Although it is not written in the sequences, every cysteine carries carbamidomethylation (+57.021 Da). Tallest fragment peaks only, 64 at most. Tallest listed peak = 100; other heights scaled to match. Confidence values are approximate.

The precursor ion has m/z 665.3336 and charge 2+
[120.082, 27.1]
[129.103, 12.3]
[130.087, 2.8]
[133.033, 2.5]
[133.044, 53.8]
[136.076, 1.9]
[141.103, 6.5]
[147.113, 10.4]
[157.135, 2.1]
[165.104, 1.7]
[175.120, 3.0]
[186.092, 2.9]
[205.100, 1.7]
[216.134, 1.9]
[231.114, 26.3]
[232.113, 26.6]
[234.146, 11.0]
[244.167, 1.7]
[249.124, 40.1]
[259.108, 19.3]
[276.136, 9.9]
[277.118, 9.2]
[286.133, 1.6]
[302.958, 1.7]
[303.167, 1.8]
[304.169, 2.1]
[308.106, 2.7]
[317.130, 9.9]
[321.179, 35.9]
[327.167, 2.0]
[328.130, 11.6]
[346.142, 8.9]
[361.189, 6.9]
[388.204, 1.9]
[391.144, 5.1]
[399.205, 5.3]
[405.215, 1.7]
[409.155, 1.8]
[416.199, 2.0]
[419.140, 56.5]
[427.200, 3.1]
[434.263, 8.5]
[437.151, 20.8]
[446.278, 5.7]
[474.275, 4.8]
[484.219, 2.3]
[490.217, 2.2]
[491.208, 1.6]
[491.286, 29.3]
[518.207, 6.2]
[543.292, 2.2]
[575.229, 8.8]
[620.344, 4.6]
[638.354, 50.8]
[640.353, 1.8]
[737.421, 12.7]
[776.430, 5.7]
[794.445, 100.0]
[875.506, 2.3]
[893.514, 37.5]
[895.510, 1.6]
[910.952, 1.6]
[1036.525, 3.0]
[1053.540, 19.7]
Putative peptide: EFCVGVFGLSSK
P(correct): 0.99
Formula: C60H92N14O18S; Theoretical neutral mass: 1328.6435 Da; Matched intensity: 81%; Measured neutral mass: 1328.653 Da
What each peak is: 794.45 [y8]; 419.14 [b3-H2O]; 133.04 [immonium C(cam)]; 638.35 [y6]; 249.12 [a2]; 893.51 [y9]; 321.18 [y3]; 491.29 [y5]; 120.08 [immonium F]; 437.15 [b3]; 1053.54 [y10]; 259.11 [b2-H2O]; 737.42 [y7]; 129.10 [y1-H2O]; 234.15 [y2]; 147.11 [y1]; 317.13 [int(CVG)]; 277.12 [b2]; 575.23 [b5-H2O]; 434.26 [y4]; 361.19 [int(GVFG)]; 518.21 [b4-H2O]; 776.43 [y8-H2O]; 620.34 [y6-H2O]; 1036.53 [y10-NH3]; 130.09 [y1-NH3]; 308.11 [int(FC)]; 875.51 [y9-H2O]; 304.17 [int(GVF)]; 416.20 [int(CVGV)]; 216.13 [y2-H2O]; 303.17 [y3-H2O]; 409.16 [a3]; 205.10 [int(FG)]; 405.22 [int(FGLS)]

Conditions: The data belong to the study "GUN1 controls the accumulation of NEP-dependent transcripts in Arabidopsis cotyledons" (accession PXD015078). In terms of species, the sample is from Arabidopsis thaliana. Protease for the digest: trypsin. Acquired on Q Exactive.